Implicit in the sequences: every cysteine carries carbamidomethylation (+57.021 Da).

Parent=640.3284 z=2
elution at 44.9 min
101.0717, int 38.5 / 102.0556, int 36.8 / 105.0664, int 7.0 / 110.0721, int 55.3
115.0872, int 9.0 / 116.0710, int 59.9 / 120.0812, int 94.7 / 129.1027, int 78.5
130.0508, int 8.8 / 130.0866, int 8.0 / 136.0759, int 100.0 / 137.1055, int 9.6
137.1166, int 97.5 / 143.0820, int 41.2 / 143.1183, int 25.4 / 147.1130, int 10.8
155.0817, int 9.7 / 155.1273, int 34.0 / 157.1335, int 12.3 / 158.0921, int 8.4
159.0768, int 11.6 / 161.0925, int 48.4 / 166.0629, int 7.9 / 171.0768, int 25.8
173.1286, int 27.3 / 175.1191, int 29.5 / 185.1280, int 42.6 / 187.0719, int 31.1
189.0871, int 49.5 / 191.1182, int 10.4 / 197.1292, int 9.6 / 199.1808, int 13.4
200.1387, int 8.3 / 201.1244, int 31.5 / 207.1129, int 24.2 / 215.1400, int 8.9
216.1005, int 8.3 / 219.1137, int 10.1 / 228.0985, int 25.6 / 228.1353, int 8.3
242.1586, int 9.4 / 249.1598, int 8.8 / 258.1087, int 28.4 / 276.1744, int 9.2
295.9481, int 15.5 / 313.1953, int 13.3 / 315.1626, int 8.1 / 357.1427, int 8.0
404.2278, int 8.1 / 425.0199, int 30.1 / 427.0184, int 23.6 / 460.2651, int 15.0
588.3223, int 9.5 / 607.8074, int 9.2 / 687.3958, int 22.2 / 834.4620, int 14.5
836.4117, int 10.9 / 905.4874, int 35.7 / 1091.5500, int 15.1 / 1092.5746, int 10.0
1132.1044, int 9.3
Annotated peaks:
155.13 → y1 +K(+8.01)
242.16 → y2 +S
313.20 → y3 +A
460.27 → y4 +F
588.32 → y5 +Q
687.40 → y6 +V
834.46 → y7 +F
905.49 → y8 +A
1091.55 → y10 +GE
189.09 → b2 +ST
137.12 → y1-H2O
171.08 → b2-H2O
228.10 → b3-H2O
357.14 → b4-H2O
161.09 → a2
258.11 → internal GEA
101.07 → imm. Q
102.06 → imm. E
120.08 → imm. F
Possible identities: {"STGEAFVQFASK(+8.01)": 0.99}
Modified residues: a heavy SILAC label on K12 | Molecular formula: C51[13C]6H86N12[15N]2O19 | Error: +6.8 ppm | Intensity explained: 42% | Cleavages seen: 9 of 11 | From protein: Heterogeneous nuclear ribonucleoprotein H3 (HNRNPH3, P31942) | Protein positions: 56-67 | Measured neutral mass: 1278.642 Da

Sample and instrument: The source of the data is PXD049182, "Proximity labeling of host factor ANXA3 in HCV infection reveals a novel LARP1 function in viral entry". SILAC-labeled Huh7.5 cells, biotin labeling, streptavidin pull-down of mixed light/heavy lysates, SDS-PAGE and in-gel trypsin digestion; nanoAcquity C18 60 min gradient, Q Exactive DDA top15 HCD. Conditions of this sample: organism: Homo sapiens; hepatitis C virus; strain: Huh7.5; material: cell lysate streptavidin pull-down; extract: biotinylated proteins, streptavidin enrichment, in-gel trypsin digest. Digestion of the proteins employed trypsin. Which instrument and fragmentation? Q Exactive and HCD.